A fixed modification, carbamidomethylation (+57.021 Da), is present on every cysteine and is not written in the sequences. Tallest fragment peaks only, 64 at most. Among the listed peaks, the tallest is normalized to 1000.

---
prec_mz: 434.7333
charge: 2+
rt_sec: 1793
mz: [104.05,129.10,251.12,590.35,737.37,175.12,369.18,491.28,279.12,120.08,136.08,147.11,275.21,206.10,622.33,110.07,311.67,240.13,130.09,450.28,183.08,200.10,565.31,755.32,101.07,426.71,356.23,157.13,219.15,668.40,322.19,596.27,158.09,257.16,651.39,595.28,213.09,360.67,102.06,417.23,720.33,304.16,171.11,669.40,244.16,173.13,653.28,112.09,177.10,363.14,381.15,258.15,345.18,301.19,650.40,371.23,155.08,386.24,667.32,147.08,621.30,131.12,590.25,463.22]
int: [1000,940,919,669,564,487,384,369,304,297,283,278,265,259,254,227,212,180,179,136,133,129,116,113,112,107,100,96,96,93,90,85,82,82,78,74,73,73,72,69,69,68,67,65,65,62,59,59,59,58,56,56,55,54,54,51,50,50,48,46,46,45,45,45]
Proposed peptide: MFVSEKK - 0.85 / something else - 0.15
Modifications: none; Molecular formula: C39H65N9O11S; Precursor mass error: -0.4 ppm; Bond coverage: 4 of 6; Protein match: Protein XRP2 (Rp2, Q9EPK2); Protein positions: 321-327; Organism: Mus musculus; Measured neutral mass: 867.452 Da
Peak annotations:
104.05 → imm. M
129.10 → y1-H2O
251.12 → a2
590.35 → y5
491.28 → y4
279.12 → b2
120.08 → imm. F
147.11 → y1
275.21 → y2
130.09 → y1-NH3
102.06 → imm. E
345.18 → int(SEK)
386.24 → y3-H2O
463.22 → int(FVSE)

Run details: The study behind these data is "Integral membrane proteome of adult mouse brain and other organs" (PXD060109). The sample analysed here came from Mus musculus. Sample details: genotype: wild type; material: spleen; extract: integral membrane fraction (carbonate-extracted); time: adult. Digestion enzyme: trypsin.